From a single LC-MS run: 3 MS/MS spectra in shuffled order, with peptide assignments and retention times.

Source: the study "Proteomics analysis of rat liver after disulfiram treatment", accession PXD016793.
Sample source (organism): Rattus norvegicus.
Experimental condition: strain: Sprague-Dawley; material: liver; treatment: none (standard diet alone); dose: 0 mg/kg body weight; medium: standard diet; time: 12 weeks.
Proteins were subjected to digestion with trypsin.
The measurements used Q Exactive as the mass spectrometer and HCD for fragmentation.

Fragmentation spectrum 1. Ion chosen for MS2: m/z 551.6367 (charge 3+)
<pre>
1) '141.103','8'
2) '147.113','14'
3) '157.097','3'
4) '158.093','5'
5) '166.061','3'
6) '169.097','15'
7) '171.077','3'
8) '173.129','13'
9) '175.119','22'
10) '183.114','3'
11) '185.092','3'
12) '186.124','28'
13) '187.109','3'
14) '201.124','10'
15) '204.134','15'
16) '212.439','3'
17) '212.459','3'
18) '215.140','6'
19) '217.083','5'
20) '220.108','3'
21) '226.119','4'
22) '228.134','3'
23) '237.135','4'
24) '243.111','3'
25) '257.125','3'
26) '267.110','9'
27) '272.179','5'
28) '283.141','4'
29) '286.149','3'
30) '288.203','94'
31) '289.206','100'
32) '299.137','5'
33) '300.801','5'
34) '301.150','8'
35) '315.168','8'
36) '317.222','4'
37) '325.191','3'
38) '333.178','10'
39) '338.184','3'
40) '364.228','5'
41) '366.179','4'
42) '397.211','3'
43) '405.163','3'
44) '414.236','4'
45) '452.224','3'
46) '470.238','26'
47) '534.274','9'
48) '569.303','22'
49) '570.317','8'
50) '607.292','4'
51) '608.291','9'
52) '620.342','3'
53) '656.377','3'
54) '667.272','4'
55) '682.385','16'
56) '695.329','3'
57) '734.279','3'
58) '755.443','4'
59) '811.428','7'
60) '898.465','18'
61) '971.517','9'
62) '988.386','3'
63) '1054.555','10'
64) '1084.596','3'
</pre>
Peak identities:
147.11 → y(1)
204.13 → y(2)
333.18 → y(3)
470.24 → y(4)
569.30 → y(5)
682.39 → y(6)
811.43 → y(7)
898.47 → y(8)
1054.56 → y(10)
620.34 → y(11)++
186.12 → b(2)
301.15 → b(3)
414.24 → b(4)
656.38 → b(6)
755.44 → b(7)
971.52 → b(9)
1084.60 → b(10)
187.11 → y(2)-NH3
315.17 → y(3)-H2O
452.22 → y(4)-H2O
169.10 → b(2)-NH3
283.14 → b(3)-H2O
397.21 → b(4)-NH3
366.18 → internal VHE
First choice: GKDIK[Carbamidomethyl]GVSEIVHEGK - 0.90
RT: 48.8 min

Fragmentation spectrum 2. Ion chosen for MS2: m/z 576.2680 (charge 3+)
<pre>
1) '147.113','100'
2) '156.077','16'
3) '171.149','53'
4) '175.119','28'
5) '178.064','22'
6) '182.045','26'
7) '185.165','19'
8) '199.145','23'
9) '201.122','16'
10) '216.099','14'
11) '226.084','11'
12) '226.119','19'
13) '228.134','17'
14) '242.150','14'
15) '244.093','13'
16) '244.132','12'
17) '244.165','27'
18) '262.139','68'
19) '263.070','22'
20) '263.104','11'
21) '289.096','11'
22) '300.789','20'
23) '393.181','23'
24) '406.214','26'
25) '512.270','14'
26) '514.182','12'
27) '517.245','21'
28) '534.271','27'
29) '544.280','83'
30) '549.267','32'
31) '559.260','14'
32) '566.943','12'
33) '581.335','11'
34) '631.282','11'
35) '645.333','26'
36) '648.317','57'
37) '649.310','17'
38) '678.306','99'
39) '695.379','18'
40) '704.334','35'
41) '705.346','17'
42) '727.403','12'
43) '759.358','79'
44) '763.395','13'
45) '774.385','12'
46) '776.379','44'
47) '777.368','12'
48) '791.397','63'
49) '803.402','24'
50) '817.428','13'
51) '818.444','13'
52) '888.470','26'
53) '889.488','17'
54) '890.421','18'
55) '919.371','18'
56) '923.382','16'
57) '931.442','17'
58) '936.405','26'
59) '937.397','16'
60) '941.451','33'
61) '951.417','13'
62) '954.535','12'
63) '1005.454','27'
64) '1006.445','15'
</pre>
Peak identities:
147.11 → y(1)
406.21 → y(3)
534.27 → y(4)
648.32 → y(5)
776.38 → y(6)
936.41 → y(7)
549.27 → b(5)
678.31 → b(6)
791.40 → b(7)
951.42 → b(8)
517.25 → y(4)-NH3
631.28 → y(5)-NH3
759.36 → y(6)-NH3
919.37 → y(7)-NH3
763.40 → a(7)
First choice: KGSFEELC[Carbamidomethyl]QNQC[Carbamidomethyl]VK - 0.99
RT: 55.3 min

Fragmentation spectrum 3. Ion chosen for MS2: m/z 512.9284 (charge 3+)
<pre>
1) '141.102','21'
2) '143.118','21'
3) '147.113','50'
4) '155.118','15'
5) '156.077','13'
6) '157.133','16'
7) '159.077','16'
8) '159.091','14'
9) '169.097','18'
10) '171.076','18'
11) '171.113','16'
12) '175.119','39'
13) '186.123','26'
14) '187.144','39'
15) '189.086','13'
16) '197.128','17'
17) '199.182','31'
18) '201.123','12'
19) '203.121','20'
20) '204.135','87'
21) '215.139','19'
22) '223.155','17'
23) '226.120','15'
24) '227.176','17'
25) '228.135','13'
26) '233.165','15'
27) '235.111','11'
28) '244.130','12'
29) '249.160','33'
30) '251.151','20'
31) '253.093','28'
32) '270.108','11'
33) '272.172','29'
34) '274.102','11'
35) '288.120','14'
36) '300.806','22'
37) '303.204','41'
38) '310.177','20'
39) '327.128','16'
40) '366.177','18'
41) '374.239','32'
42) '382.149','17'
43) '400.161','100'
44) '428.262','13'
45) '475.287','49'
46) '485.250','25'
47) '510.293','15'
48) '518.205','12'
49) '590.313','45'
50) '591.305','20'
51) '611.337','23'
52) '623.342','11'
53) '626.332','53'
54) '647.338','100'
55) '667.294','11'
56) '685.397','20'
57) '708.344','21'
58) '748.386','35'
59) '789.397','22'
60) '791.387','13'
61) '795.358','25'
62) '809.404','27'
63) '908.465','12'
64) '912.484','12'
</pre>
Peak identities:
147.11 → y(1)
204.14 → y(2)
303.20 → y(3)
374.24 → y(4)
475.29 → y(5)
590.31 → y(6)
647.34 → y(7)
748.39 → y(8)
400.16 → b(3)
626.33 → b(5)
789.40 → b(6)
186.12 → y(2)-H2O
366.18 → y(8)-NH3++
382.15 → b(3)-H2O
235.11 → a(2)
143.12 → internal AV-CO
159.08 → internal TG
171.11 → internal AV
199.18 → internal IL-CO
223.16 → internal HI-CO
227.18 → internal IL
228.14 → internal AVG
251.15 → internal HI
253.09 → internal DH
270.11 → internal N[Deamidated]TA-H2O
274.10 → internal TGN[Deamidated]
288.12 → internal N[Deamidated]TA
First choice: FDHILYTGN[Deamidated]TAVGK - 0.99
RT: 80.3 min